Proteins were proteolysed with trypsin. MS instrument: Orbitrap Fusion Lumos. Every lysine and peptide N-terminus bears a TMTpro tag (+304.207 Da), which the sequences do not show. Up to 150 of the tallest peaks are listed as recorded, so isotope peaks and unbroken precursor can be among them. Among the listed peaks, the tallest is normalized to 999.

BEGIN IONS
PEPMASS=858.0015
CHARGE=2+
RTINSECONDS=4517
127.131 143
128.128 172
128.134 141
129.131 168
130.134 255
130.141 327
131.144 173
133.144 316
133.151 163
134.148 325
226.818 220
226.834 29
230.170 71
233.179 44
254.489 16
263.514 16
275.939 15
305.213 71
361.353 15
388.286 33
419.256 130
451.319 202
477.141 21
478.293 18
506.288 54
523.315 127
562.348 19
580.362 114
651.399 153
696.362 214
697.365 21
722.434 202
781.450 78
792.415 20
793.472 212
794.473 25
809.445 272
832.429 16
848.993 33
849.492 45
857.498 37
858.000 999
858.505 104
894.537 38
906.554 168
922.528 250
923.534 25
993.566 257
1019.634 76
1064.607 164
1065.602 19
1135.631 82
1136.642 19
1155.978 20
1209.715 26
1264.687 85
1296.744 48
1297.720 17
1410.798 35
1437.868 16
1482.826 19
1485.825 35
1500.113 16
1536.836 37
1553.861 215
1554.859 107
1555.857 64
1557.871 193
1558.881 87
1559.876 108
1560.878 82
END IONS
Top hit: NSW(kyn)LLAAAEK (0.90)
Explained intensity: 79%
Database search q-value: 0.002
Taxon: Bdellovibrio bacteriovorus
Measured neutral mass: 1713.988 Da
Labelled peaks: 127.131: tag reporter; 128.128: tag reporter; 128.134: tag reporter; 129.131: tag reporter; 130.134: tag reporter; 130.141: tag reporter; 131.144: tag reporter; 133.144: tag reporter; 133.151: tag reporter; 134.148: tag reporter; 305.213: intact tag; 419.256: b1; 451.319: y1; 478.293: a2; 506.288: b2; 562.348: y2-H2O; 580.362: y2; 651.399: y3; 696.362: b3; 697.365: b3 iso1; 722.434: y4; 781.450: a4; 792.415: b4-NH3; 793.472: y5; 794.473: y5 iso1; 809.445: b4; 848.993: prec-H2O^2; 849.492: prec-NH3^2; 858.000: prec^2; 858.505: prec^2 iso1; 894.537: a5; 906.554: y6; 922.528: b5; 923.534: b5 iso1; 993.566: b6; 1019.634: y7; 1064.607: b7; 1065.602: b7 iso1; 1135.631: b8; 1136.642: b8 iso1; 1209.715: y8; 1264.687: b9; 1296.744: y9